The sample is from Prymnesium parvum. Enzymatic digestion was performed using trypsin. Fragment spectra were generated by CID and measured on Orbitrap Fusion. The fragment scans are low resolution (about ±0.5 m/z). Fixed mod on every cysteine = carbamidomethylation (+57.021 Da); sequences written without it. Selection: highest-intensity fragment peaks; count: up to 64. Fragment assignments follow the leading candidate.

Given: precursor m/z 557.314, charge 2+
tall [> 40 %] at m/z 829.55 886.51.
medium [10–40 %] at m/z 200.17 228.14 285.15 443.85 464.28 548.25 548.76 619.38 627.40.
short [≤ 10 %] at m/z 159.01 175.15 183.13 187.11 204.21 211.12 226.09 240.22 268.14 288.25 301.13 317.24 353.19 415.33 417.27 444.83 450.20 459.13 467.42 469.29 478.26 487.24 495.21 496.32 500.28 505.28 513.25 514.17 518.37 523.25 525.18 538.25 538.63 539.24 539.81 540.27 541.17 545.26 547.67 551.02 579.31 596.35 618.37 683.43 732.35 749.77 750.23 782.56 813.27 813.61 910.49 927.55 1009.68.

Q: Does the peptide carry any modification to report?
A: No, none.

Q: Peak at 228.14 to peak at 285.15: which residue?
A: Spacing 57.01 -> glycine (G), residue mass 57.02.

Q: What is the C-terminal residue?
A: Arginine, symbol R.

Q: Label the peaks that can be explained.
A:
175.15 → y1
288.25 → y2
518.37 → y4
619.38 → y5
829.55 → y7
415.33 → y7^2
886.51 → y8
443.85 → y8^2
228.14 → b2
285.15 → b3
495.21 → b5
211.12 → b2-17
268.14 → b3-17
478.26 → b5-17
200.17 → a2
548.25 → prec-18^2
496.32 → b5 13C

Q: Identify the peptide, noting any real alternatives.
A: NLGPITTELR (prob. 99%)